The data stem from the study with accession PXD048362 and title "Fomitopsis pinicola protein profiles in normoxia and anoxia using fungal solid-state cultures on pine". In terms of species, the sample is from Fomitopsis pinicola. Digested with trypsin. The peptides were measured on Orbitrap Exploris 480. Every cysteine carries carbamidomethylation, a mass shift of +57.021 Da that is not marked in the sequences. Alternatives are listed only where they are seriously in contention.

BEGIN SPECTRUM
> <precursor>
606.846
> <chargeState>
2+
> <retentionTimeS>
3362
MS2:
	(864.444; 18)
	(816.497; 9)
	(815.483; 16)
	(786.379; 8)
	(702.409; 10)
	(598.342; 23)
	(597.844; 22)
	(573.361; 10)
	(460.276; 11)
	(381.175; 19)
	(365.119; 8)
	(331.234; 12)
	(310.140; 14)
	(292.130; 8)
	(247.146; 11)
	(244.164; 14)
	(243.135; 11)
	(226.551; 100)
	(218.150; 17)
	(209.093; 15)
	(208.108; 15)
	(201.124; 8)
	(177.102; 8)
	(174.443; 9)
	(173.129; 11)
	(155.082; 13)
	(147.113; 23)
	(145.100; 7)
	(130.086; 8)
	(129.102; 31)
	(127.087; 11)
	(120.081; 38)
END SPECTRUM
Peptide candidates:
  QPTALELELAK | 0.99
Matched intensity: 53% | Bonds covered: 7 of 10 | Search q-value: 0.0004 | Source protein: Flavodoxin-like domain-containing protein (FOMPIDRAFT_100095, S8FHW4) | Position in protein: 219-229
Peak annotations:
147.113 → y1
218.150 → y2
331.234 → y3
460.276 → y4
573.361 → y5
702.409 → y6
815.483 → y7
129.102 → y1-H2O
130.086 → y1-NH3
201.124 → y2-NH3
208.108 → b2-H2O
209.093 → b2-NH3
310.140 → b3-NH3
381.175 → b4-NH3
864.444 → b8-H2O
597.844 → p-H2O^2
243.135 → int(LE)
598.342 → p-H2O^2 M+1